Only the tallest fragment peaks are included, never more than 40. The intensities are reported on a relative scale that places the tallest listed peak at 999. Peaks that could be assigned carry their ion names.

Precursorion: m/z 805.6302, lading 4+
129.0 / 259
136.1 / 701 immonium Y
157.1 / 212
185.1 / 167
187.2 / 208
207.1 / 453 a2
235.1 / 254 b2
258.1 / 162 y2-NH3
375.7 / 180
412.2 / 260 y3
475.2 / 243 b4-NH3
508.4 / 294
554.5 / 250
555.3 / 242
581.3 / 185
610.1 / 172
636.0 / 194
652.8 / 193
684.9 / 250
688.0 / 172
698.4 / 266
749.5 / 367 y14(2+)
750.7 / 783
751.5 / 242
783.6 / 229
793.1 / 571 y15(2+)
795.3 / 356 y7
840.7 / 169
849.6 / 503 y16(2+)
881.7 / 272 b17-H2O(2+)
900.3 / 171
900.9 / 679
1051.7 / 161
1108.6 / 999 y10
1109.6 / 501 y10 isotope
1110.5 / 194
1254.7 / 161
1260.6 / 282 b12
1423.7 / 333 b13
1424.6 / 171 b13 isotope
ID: AYQETSGHLESGYVISGTCQPSEGNLVHQK [90%]
Molecular formula: C137H211N39O49S; Theoretical neutral mass: 3218.4939 Da; Error: -0.7 ppm; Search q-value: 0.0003; Neutral mass: 3218.492 Da

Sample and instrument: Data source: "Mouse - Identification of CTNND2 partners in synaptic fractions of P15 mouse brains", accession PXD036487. Sample species: Mus musculus. Sample conditions: strain: Swiss; material: brain synaptic membrane fraction; time: postnatal day 15. Proteins were digested with trypsin. The fragmentation method was HCD, and the measurements were made on Orbitrap Fusion. Expect fragment mass errors of up to 0.5 m/z.